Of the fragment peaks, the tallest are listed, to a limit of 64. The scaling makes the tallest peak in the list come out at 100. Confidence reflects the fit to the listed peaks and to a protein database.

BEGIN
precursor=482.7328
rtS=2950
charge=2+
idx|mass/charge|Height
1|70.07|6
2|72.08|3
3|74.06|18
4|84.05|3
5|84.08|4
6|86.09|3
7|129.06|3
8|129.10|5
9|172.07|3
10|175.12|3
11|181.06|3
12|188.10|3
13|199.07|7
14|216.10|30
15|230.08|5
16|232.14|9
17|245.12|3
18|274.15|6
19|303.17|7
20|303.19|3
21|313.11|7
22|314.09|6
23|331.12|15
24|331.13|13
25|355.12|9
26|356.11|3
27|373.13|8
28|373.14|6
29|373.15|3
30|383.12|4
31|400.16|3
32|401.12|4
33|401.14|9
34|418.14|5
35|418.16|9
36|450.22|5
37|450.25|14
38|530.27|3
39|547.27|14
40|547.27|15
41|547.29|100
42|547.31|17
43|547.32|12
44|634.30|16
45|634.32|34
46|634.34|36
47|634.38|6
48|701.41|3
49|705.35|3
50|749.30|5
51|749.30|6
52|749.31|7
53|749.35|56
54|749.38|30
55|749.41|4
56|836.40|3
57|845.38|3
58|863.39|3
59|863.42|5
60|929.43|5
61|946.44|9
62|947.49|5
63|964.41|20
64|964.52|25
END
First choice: TNDSPFAGR
Certainty: high
Other candidates: none
Modifications: none
Monoisotopic mass: 963.4410 Da
Error: +10.4 ppm
Backbone bonds with an ion: 8 of 8
Stretches of unproven order: none
Identified fragments:
* 70.07 = imm P
* 74.06 = a1
* 129.06 = internal AG
* 175.12 = y1
* 188.10 = a2
* 199.07 = b2-NH3
* 216.10 = b2
* 230.08 = internal ND
* 232.14 = y2
* 245.12 = internal PF
* 274.15 = y5^2
* 303.17 = y3
* 313.11 = b3-H2O
* 314.09 = b3-NH3
* 331.13 = b3
* 400.16 = b4-H2O
* 401.12 = b4-NH3
* 418.16 = b4
* 450.25 = y4
* 530.27 = y5-NH3
* 547.29 = y5
* 634.32 = y6
* 749.35 = y7
* 845.38 = y8-H2O
* 863.39 = y8

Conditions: The digestion used trypsin. Data were collected on TripleTOF 5600.